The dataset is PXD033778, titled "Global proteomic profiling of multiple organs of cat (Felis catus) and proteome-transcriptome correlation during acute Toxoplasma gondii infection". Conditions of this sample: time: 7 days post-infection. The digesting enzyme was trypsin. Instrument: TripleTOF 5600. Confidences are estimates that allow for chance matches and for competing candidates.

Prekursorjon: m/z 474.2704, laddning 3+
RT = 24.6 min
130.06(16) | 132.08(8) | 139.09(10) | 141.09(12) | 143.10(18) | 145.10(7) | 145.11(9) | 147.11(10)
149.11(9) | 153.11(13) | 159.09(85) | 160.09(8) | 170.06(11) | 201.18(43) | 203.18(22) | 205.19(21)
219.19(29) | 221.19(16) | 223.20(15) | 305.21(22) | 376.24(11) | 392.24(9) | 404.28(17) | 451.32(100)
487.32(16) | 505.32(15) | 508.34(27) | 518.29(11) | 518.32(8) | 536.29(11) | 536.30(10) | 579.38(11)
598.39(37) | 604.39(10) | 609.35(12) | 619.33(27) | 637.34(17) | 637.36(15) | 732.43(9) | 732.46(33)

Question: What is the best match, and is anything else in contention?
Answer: (+304.21)-SSGTWFK(+304.21) [high, 98%]

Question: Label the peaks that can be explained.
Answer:
| m/z | ion |
|---|---|
| 159.09 | W immonium |
| 305.21 | tag ion |
| 392.24 | b1 |
| 451.32 | y1 |
| 518.29 | b3-H2O |
| 536.30 | b3 |
| 598.39 | y2 |
| 609.35 | a4 |
| 619.33 | b4-H2O |
| 637.34 | b4 |

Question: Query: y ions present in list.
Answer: y1 and y2.